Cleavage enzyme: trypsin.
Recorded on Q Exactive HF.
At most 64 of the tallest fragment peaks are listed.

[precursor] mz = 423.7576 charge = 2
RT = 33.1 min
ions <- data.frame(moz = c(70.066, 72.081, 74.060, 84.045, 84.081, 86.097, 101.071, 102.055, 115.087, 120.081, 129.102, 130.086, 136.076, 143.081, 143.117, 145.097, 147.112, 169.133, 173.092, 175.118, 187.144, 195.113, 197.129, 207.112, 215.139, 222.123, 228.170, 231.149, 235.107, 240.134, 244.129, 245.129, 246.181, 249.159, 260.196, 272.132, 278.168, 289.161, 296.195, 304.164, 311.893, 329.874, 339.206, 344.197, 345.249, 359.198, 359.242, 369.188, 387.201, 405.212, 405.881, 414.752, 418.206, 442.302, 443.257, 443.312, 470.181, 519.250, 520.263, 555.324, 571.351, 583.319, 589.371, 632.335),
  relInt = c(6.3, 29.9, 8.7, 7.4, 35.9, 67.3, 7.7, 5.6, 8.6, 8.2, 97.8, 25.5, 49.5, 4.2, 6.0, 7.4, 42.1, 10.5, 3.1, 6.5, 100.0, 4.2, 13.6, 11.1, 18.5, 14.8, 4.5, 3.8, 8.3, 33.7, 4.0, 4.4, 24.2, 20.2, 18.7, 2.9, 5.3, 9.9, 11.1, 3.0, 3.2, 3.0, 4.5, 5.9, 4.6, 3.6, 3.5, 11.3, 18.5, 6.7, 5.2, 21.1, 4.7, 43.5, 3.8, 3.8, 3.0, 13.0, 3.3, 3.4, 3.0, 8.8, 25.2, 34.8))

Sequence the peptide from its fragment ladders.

Precursor m/z = 423.7576, charge = 2+, neutral mass = 845.501 Da.

The y series goes from the C-terminus, and its starting value is water plus a proton (19.018):
y1 147.112: +128.094 = K
y2 246.181: +99.069 = V
y3 345.249: +99.068 = V
y4 442.302: +97.053 = P
y5 589.371: +147.069 = F
From the last y ion up to MH+: 257.14 = possibly E + K, or R + T

Combined: [257.14 Da]FPVVK. These steps give only the mass of each gap.

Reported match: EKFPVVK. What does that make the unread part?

EK weighs 257.138, for the gap of 257.14.
Whole peptide: calculated 845.501 Da, measured 845.501.

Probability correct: 0.99
Peak assignments:
70.066 imm. P
72.081 imm. V
84.045 imm. E-H2O
84.081 imm. K-NH3
102.055 a1+
120.081 imm. F
129.102 y1-H2O+
130.086 y1-NH3+
147.112 y1+
228.170 y2-H2O+
240.134 b2-H2O+
246.181 y2+
296.195 internal-PVV
344.197 internal-FPV
345.249 y3+
387.201 b3-H2O+
405.212 b3+
414.752 parent-H2O++
442.302 y4+
583.319 b5-H2O+
589.371 y5+